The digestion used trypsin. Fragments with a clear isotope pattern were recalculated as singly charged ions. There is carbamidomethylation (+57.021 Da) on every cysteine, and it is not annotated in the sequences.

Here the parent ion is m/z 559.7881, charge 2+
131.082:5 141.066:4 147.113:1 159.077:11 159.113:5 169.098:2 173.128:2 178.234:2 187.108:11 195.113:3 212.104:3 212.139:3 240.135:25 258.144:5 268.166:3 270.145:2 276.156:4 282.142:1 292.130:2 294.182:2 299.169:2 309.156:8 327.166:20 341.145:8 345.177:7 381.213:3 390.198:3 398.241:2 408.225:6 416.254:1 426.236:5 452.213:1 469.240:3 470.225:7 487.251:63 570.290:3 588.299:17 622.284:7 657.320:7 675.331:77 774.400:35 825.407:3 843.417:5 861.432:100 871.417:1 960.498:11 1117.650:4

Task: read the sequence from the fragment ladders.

Precursor m/z 559.7881 at 2+ works out to 1117.562 Da neutral mass.

With water plus a proton (19.018) as the starting point, the y ladder from the C-terminus reads:
y1 147.113: +128.095 = K
y2 276.156: +129.043 = E
y3 390.198: +114.042 = N
y4 487.251: +97.053 = P
y5 588.299: +101.048 = T
y6 675.331: +87.032 = S
y7 774.400: +99.069 = V
y8 861.432: +87.032 = S
y9 960.498: +99.066 = V
Last y ion to whole peptide (MH+): 158.07 = a mass that would fit A + S, or G + T

b series from the N-terminal end, starting value H+ (1.007):
b2 159.077: +158.070 = a mass that would fit A + S, or G + T
b3 258.144: +99.067 = V
b4 345.177: +87.033 = S
b? 843.417: +498.240 = a stretch that the mass alone does not identify
Subtracting water and the last b ion from MH+: 257.14 = a mass that would fit E + K, or R + T

Result: (158.070 Da)VSVSTPNEK, incomplete where a mass is shown.

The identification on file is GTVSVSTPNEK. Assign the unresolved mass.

- GT: calculated 158.069, observed 158.070
Whole peptide: calculated 1117.562 Da, measured 1117.562.

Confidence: 99%
Ions assigned:
  147.11 y1
  276.16 y2
  390.20 y3
  487.25 y4
  588.30 y5
  675.33 y6
  774.40 y7
  861.43 y8
  960.50 y9
  159.08 b2
  258.14 b3
  345.18 b4
  843.42 b9
  469.24 y4-H2O
  470.23 y4-NH3
  570.29 y5-H2O
  657.32 y6-H2O
  141.07 b2-H2O
  240.14 b3-H2O
  327.17 b4-H2O
  426.24 b5-H2O
  825.41 b9-H2O
  131.08 a2
  159.11 internal VS-CO
  169.10 internal VS-H2O
  187.11 internal VS
  212.10 internal PN
  341.15 internal PNE